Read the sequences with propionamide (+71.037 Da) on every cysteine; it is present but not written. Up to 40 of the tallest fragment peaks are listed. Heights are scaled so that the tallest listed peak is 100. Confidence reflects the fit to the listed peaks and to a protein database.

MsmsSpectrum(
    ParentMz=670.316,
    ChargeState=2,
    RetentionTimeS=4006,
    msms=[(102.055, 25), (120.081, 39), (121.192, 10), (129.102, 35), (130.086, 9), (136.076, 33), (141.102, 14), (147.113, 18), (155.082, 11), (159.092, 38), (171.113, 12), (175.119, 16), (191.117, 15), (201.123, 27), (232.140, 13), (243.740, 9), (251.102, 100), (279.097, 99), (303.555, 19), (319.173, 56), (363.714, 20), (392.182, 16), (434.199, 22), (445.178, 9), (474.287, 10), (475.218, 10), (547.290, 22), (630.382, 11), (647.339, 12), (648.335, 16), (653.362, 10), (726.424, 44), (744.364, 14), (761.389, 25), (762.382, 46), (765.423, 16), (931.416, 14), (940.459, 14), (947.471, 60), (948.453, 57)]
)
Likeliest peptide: DYIWNTLN[+0.9840]SGR
Confidence: near certain
Modifications: deamidation on N8
Theoretical neutral mass: 1338.6204 Da
Share of listed intensity explained: 52%
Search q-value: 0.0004
Taxon: Bos taurus
Measured neutral mass: 1338.617 Da
Order taken from the database: D1-Y2
Interpreted peaks:
175.12  y1
232.14  y2
319.17  y3
434.20  y4
547.29  y5
648.34  y6
762.38  y7
948.45  y8
279.10  b2
392.18  b3
744.36  y7-H2O
251.10  a2
136.08  imm(Y)
159.09  imm(W)

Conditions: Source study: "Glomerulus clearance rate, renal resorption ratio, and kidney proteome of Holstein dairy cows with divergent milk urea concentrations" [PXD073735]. Organism(s): Bos taurus. Recorded for this sample: strain: German Holstein; material: kidney cortex and medulla; medium: total mixed ration, 15% crude protein. The proteins had been digested by trypsin. Instrument = Q Exactive HF.